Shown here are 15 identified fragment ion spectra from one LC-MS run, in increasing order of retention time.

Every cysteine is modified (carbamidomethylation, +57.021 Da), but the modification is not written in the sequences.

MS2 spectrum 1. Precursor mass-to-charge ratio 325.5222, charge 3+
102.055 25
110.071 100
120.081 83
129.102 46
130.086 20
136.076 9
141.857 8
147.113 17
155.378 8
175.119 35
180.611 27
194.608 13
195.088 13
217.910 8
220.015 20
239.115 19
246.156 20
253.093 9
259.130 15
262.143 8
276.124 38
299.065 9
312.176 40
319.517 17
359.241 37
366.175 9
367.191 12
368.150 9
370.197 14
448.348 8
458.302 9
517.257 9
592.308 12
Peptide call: HLHEVLAR
P(correct): 0.99
What each peak is:
* 102.055 = E immonium
* 110.071 = H immonium
* 175.119 = y1
* 194.608 = b3^2
* 246.156 = y2
* 259.130 = b4^2
* 319.517 = prec-18^3
* 359.241 = y3
* 366.175 = HEV internal
* 370.197 = b3-18
* 458.302 = y4
* 517.257 = b4

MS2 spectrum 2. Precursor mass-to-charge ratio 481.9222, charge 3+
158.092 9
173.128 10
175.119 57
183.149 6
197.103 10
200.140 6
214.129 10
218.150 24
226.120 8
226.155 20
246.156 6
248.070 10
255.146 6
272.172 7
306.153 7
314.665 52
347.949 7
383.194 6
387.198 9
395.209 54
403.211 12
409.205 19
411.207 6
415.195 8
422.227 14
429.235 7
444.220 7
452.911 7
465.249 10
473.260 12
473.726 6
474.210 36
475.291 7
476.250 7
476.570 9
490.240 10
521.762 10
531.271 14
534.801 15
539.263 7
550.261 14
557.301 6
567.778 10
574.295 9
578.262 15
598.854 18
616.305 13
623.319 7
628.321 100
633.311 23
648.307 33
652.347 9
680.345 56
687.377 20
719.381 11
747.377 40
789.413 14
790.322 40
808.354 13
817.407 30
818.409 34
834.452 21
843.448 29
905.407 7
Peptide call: SCKPKPICNLAR
P(correct): 0.99
What each peak is:
* 158.092 = y1-17
* 175.119 = y1
* 246.156 = y2
* 248.070 = b2
* 422.227 = y7^2
* 452.911 = y11^3
* 476.250 = prec-17^3
* 534.801 = y9^2
* 598.854 = y10^2
* 633.311 = y5
* 680.345 = b6-18
* 843.448 = y7
Looks chimeric with: GRPGPSAGHPQMPR (3+), giving b2 214.129, y2 272.172, y3 403.211, y4 531.271, y5 628.321, b9 817.407

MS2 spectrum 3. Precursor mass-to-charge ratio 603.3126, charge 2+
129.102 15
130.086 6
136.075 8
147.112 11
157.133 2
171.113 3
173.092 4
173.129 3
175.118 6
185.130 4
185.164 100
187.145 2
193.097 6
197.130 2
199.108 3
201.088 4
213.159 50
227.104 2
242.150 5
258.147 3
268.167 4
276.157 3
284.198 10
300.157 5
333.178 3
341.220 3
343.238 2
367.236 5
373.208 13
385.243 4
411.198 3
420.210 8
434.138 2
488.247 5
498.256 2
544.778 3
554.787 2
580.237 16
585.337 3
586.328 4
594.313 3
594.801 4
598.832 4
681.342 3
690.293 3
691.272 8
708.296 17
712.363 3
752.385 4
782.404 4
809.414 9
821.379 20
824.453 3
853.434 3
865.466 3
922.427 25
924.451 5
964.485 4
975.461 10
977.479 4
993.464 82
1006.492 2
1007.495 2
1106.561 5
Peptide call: VIATLQCSGEK
P(correct): 0.99
What each peak is:
* 129.102 = y1-18
* 130.086 = y1-17
* 147.112 = y1
* 173.092 = AT internal
* 185.164 = a2
* 213.159 = b2
* 242.150 = LQ internal
* 258.147 = y2-18
* 276.157 = y2
* 284.198 = b3
* 333.178 = y3
* 367.236 = b4-18
* 385.243 = b4
* 411.198 = y7^2
* 420.210 = y4
* 544.778 = y10-18^2
* 580.237 = y5
* 594.313 = prec-18^2
* 594.801 = prec-17^2
* 690.293 = y6-18
* 691.272 = y6-17
* 708.296 = y6
* 821.379 = y7
* 922.427 = y8
* 975.461 = y9-18
* 993.464 = y9
* 1106.561 = y10

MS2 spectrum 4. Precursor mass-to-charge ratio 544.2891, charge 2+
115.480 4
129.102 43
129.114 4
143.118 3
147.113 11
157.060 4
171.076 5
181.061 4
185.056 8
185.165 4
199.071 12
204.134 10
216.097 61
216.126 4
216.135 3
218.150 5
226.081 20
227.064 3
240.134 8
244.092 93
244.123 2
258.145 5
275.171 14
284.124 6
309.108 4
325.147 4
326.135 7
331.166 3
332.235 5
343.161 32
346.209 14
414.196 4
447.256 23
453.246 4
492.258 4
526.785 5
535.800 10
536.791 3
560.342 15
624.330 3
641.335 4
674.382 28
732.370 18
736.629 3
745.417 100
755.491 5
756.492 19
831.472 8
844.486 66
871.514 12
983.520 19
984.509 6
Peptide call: NEVANLTAAGK
P(correct): 0.99
What each peak is:
* 129.102 = y1-18
* 147.113 = y1
* 204.134 = y2
* 216.097 = a2
* 226.081 = b2-18
* 227.064 = b2-17
* 244.092 = b2
* 258.145 = y3-17
* 275.171 = y3
* 325.147 = b3-18
* 326.135 = b3-17
* 343.161 = b3
* 346.209 = y4
* 414.196 = b4
* 447.256 = y5
* 560.342 = y6
* 674.382 = y7
* 745.417 = y8
* 844.486 = y9

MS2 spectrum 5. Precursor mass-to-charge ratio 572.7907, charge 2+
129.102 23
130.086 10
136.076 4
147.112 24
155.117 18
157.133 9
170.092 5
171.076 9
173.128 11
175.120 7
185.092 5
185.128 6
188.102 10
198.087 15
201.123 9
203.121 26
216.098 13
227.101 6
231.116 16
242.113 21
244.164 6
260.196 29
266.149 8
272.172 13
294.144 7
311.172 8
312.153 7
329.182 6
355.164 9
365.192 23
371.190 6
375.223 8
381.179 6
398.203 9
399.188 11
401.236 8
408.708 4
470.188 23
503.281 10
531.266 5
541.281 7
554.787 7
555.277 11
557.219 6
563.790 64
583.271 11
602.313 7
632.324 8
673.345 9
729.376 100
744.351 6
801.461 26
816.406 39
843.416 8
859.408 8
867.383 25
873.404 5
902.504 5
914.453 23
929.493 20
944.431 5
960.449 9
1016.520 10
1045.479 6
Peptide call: QSLSPEQDIK
P(correct): 0.90
What each peak is:
* 129.102 = y1-18
* 130.086 = y1-17
* 147.112 = y1
* 173.128 = SL-28 internal
* 185.092 = SP internal
* 188.102 = a2
* 198.087 = b2-18
* 201.123 = SL internal
* 216.098 = b2
* 227.101 = PE internal
* 260.196 = y2
* 311.172 = b3-18
* 312.153 = b3-17
* 329.182 = b3
* 365.192 = y6^2
* 375.223 = y3
* 398.203 = b4-18
* 399.188 = b4-17
* 408.708 = y7^2
* 470.188 = PEQD internal
* 503.281 = y4
* 563.790 = prec-18^2
* 583.271 = PEQDI internal
* 632.324 = y5
* 729.376 = y6
* 816.406 = y7
* 867.383 = b8-18
* 929.493 = y8
* 1016.520 = y9

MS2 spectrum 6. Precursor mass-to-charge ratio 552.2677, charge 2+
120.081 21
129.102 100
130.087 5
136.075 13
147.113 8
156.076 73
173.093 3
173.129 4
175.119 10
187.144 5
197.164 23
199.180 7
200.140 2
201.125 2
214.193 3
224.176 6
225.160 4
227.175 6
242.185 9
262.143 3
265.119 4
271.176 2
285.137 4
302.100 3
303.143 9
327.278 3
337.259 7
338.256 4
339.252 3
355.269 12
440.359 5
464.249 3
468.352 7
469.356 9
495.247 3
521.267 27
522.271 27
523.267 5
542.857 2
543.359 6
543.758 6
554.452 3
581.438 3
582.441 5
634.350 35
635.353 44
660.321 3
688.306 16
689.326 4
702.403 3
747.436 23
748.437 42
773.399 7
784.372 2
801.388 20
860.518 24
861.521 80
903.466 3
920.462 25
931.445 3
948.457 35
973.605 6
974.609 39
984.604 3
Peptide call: RICEELFH
P(correct): 0.90
What each peak is:
* 120.081 = F immonium
* 156.076 = y1
* 303.143 = y2
* 543.758 = prec-17^2
* 688.306 = b5
* 773.399 = a6
* 801.388 = b6
* 920.462 = a7
* 948.457 = b7

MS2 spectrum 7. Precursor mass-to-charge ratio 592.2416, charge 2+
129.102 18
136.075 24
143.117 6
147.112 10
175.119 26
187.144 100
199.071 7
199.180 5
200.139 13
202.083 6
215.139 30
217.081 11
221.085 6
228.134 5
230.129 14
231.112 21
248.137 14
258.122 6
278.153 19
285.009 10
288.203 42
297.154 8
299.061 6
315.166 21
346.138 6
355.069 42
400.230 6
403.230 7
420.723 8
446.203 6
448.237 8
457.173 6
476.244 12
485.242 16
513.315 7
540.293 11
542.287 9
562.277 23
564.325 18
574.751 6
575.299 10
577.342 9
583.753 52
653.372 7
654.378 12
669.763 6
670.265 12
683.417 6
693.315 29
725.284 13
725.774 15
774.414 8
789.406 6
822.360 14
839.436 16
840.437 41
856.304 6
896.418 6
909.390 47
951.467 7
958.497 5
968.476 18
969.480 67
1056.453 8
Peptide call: [-17.0265]-QFSEM[+15.9949]NCLR
P(correct): 0.90
What each peak is:
* 175.119 = y1
* 231.112 = a2
* 288.203 = y2
* 346.138 = b3
* 448.237 = y3
* 457.173 = b4-18
* 562.277 = y4
Looks chimeric with: TLEGELHDLR (2+), giving b2 215.139, y3 403.230, y5 653.372, y7 839.436, y8 968.476

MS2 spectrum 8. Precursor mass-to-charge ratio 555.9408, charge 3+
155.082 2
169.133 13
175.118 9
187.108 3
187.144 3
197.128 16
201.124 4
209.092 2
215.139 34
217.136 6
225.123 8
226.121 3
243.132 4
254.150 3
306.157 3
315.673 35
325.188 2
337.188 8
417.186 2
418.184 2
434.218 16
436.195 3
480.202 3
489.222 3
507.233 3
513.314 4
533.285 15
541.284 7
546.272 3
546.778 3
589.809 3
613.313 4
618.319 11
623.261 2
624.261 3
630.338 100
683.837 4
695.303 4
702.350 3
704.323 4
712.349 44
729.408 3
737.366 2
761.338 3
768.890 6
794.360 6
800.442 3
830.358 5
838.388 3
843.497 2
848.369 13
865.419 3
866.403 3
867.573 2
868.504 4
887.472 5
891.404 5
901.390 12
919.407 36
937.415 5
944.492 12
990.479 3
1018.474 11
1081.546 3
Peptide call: ELGMGPHGSAVPVQMR
P(correct): 0.99
What each peak is:
* 155.082 = GP internal
* 169.133 = VP-28 internal
* 175.118 = y1
* 197.128 = VP internal
* 215.139 = a2
* 225.123 = b2-18
* 243.132 = b2
* 306.157 = y2
* 315.673 = y5^2
* 325.188 = PVQ internal
* 417.186 = y3-17
* 434.218 = y3
* 533.285 = y4
* 541.284 = y10^2
* 589.809 = y11^2
* 613.313 = y5-17
* 618.319 = y12^2
* 630.338 = y5
* 683.837 = y13^2
* 704.323 = b7-18
* 712.349 = y14^2
* 729.408 = y6
* 761.338 = b8-18
* 768.890 = y15^2
* 800.442 = y7
* 848.369 = b9-18
* 887.472 = y8
* 919.407 = b10-18
* 937.415 = b10
* 944.492 = y9
* 1018.474 = b11-18
* 1081.546 = y10

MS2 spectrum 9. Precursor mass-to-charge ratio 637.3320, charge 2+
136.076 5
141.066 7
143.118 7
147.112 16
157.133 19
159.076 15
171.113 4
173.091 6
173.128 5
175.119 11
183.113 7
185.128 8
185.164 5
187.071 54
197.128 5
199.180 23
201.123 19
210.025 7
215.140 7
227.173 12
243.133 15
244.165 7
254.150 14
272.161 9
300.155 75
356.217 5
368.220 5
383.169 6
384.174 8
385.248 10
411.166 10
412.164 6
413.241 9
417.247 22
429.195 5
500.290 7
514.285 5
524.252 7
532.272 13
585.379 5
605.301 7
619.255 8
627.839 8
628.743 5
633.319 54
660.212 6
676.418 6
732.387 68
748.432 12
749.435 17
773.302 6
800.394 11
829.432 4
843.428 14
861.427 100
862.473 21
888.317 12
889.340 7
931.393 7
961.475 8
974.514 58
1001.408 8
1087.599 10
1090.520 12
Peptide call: GELLEVTDGNVK
P(correct): 0.99
What each peak is:
* 147.112 = y1
* 159.076 = a2
* 173.128 = VT-28 internal
* 183.113 = VT-18 internal
* 187.071 = b2
* 199.180 = LL-28 internal
* 201.123 = VT internal
* 215.140 = EL-28 internal
* 227.173 = LL internal
* 243.133 = EL internal
* 272.161 = a3
* 300.155 = b3
* 356.217 = ELL internal
* 413.241 = b4
* 417.247 = y4
* 532.272 = y5
* 633.319 = y6
* 732.387 = y7
* 861.427 = y8
* 974.514 = y9
* 1087.599 = y10

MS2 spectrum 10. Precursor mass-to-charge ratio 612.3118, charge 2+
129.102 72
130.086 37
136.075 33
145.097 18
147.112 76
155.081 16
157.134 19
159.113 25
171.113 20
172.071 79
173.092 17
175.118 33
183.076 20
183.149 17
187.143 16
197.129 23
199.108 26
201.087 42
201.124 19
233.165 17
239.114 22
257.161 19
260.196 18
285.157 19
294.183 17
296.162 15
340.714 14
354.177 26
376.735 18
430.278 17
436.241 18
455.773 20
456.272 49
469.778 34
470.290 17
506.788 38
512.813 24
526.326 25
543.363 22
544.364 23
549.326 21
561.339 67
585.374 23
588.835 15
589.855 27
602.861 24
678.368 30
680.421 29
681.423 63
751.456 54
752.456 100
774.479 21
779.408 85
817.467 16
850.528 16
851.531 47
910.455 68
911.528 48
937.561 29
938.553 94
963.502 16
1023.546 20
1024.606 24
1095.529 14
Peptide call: EALMTELSTTK
P(correct): 0.99
What each peak is:
* 129.102 = y1-18
* 130.086 = y1-17
* 147.112 = y1
* 173.092 = a2
* 183.076 = b2-18
* 201.087 = b2
* 296.162 = b3-18
* 436.241 = y4
* 549.326 = y5
* 678.368 = y6
* 779.408 = y7
* 910.455 = y8
* 1023.546 = y9
Looks chimeric with: GNISVAHLLAAR (2+), giving b2 172.071, y1 175.118, b3 285.157, y4 430.278, y5 543.363, y6 680.421, y7 751.456, y8 850.528, y9 937.561

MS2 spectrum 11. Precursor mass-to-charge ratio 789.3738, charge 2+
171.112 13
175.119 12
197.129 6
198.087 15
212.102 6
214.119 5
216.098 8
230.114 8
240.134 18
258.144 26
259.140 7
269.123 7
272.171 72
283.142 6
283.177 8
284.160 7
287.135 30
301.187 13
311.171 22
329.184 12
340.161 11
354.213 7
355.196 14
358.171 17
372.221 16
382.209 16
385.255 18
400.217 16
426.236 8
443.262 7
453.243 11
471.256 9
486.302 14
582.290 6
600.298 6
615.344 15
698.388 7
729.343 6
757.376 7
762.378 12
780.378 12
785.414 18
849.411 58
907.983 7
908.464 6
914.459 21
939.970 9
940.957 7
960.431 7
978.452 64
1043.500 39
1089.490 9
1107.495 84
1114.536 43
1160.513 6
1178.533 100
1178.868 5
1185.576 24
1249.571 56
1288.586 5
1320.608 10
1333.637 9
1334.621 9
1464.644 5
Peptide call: LGSAAAEESM[+15.9949]ETLPR
P(correct): 0.99
What each peak is:
* 171.112 = b2
* 175.119 = y1
* 198.087 = GSA-18 internal
* 212.102 = SAA-18 internal
* 214.119 = AAA internal
* 216.098 = GSA internal
* 230.114 = SAA internal
* 240.134 = b3-18
* 258.144 = b3
* 272.171 = y2
* 287.135 = GSAA internal
* 301.187 = a4
* 311.171 = b4-18
* 329.184 = b4
* 372.221 = a5
* 382.209 = b5-18
* 385.255 = y3
* 400.217 = b5
* 443.262 = a6
* 453.243 = b6-18
* 471.256 = b6
* 486.302 = y4
* 582.290 = b7-18
* 600.298 = b7
* 615.344 = y5
* 729.343 = b8
* 757.376 = prec-64^2
* 762.378 = y6
* 785.414 = y7-64
* 849.411 = y7
* 914.459 = y8-64
* 978.452 = y8
* 1043.500 = y9-64
* 1089.490 = y9-18
* 1107.495 = y9
* 1114.536 = y10-64
* 1160.513 = y10-18
* 1178.533 = y10
* 1185.576 = y11-64
* 1249.571 = y11
* 1320.608 = y12

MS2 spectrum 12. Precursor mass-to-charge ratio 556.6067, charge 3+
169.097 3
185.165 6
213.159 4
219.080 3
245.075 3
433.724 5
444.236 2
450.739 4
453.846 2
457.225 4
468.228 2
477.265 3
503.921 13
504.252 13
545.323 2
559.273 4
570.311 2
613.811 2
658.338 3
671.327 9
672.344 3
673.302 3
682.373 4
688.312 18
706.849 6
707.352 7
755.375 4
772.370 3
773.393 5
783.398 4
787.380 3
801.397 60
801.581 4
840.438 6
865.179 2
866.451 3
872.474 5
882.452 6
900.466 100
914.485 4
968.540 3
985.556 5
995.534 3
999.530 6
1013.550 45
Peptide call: SAPADSADLSAHLWAR
P(correct): 0.90
What each peak is:
* 477.265 = y8^2
* 545.323 = y4
* 570.311 = y10^2
* 613.811 = y11^2
* 671.327 = y12^2
* 682.373 = y5
* 706.849 = y13^2
* 707.352 = y13^2 iso1
* 755.375 = y14^2
* 840.438 = y7

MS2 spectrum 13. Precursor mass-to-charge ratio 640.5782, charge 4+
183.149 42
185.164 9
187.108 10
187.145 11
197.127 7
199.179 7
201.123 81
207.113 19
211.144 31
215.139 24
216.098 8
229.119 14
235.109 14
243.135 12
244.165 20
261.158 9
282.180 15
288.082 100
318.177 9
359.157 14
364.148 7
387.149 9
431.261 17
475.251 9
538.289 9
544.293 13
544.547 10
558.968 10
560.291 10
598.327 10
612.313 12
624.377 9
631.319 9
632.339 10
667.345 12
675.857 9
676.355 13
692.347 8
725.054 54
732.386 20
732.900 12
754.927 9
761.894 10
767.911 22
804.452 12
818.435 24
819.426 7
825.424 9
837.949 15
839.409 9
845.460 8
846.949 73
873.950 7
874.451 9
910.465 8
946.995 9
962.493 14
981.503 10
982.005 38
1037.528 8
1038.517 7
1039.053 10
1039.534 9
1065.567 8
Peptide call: DGDVPLAQQLLQYHAVQAHAQEK
P(correct): 0.90
What each peak is:
* 282.180 = PLA internal
* 288.082 = b3
* 359.157 = a4
* 387.149 = b4
* 475.251 = y4
* 612.313 = y5
* 631.319 = y16^3
* 725.054 = y19^3
* 761.894 = y13^2
* 818.435 = y14^2
* 825.424 = b15^2
* 873.950 = y15-17^2
* 874.451 = y15-17^2 iso1
* 910.465 = y8
* 981.503 = y9
* 982.005 = y17^2
* 1037.528 = b10

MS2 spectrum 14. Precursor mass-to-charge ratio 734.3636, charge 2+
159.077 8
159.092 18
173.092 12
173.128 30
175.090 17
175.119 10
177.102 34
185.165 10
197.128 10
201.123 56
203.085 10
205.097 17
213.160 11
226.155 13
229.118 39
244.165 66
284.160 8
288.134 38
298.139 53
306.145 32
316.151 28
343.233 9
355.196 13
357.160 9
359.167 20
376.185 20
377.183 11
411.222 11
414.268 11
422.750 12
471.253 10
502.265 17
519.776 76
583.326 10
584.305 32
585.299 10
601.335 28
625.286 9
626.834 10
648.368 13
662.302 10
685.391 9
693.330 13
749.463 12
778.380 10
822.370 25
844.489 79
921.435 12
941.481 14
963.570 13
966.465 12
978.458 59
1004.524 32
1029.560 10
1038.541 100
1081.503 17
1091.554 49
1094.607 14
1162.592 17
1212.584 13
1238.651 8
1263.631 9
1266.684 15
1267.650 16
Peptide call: GFTASCPVSAFVPK
P(correct): 0.99
What each peak is:
* 177.102 = a2
* 205.097 = b2
* 226.155 = y2-18
* 244.165 = y2
* 284.160 = PVS internal
* 288.134 = b3-18
* 306.145 = b3
* 343.233 = y3
* 355.196 = PVSA internal
* 357.160 = CPV internal
* 359.167 = b4-18
* 377.183 = b4
* 422.750 = y8^2
* 502.265 = PVSAF internal
* 601.335 = PVSAFV internal
* 648.368 = y6
* 844.489 = y8
* 1004.524 = y9
* 1091.554 = y10
* 1162.592 = y11
* 1263.631 = y12
Looks chimeric with: LDFIGVEGSNYPR (2+), giving y1 175.119, b2 229.118, b3 376.185, y6 693.330, y7 822.370, y8 921.435, y9 978.458

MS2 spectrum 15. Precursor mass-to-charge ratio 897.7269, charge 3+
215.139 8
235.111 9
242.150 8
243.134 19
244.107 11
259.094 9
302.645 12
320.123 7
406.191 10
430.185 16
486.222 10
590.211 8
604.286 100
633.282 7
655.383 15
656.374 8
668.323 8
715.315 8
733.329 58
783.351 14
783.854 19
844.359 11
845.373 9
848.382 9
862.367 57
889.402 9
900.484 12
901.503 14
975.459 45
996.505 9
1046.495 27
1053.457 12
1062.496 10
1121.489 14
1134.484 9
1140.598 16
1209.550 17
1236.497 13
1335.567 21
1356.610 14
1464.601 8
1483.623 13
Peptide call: GWWFSEQEADVFYALEEPTACR
P(correct): 0.99
What each peak is:
* 215.139 = LE-28 internal
* 243.134 = LE internal
* 244.107 = b2
* 259.094 = EE internal
* 302.645 = y5^2
* 406.191 = y3
* 430.185 = b3
* 604.286 = y5
* 715.315 = y6-18
* 733.329 = y6
* 844.359 = y7-18
* 862.367 = y7
* 975.459 = y8
* 1046.495 = y9
* 1121.489 = b9
* 1209.550 = y10
* 1236.497 = b10
* 1335.567 = b11
* 1356.610 = y11
* 1464.601 = b12-18

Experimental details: The biological source of the sample is Cricetulus griseus. Experimental condition: strain: CHO-K1 (monoclonal antibody producing); material: cells; medium: SFM-II; treatment: 37 °C (no shift). Enzymatic digestion was performed using trypsin. Instrument: Orbitrap Eclipse, HCD.